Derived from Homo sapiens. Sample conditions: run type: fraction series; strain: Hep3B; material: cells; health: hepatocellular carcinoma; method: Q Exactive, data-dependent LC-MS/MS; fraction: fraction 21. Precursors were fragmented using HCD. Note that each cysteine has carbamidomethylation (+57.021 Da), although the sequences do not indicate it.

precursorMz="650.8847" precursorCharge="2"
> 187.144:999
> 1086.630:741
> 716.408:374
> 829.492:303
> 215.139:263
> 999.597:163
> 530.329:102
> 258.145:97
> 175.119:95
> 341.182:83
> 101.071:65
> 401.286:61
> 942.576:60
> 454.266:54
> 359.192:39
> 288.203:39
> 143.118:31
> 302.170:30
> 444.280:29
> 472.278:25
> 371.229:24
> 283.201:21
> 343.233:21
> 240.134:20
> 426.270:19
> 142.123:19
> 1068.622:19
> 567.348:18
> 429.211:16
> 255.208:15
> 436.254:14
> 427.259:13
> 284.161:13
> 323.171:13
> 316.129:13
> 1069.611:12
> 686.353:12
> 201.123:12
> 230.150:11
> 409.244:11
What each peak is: 175.12 [y1]; 288.20 [y2]; 401.29 [y3]; 530.33 [y4]; 716.41 [y5]; 829.49 [y6]; 942.58 [y7]; 999.60 [y8]; 1086.63 [y9]; 215.14 [b2]; 302.17 [b3]; 359.19 [b4]; 472.28 [b5]; 1068.62 [y9-H2O]; 1069.61 [y9-NH3]; 284.16 [b3-H2O]; 341.18 [b4-H2O]; 454.27 [b5-H2O]; 567.35 [b6-H2O]; 187.14 [a2]; 444.28 [a5]; 201.12 [LS internal]; 240.13 [LSG-H2O internal]; 258.15 [LSG internal]; 316.13 [WE internal]; 371.23 [LSGL internal]; 429.21 [LWE internal]
Best match: TLSGLLWELIR
Reliability: 0.99
Could also be: none found
Mass error: -0.2 ppm
Explained intensity: 93%
Organism: Homo sapiens
Neutral mass: 1299.755 Da
Residues the ladder does not order: T1-L2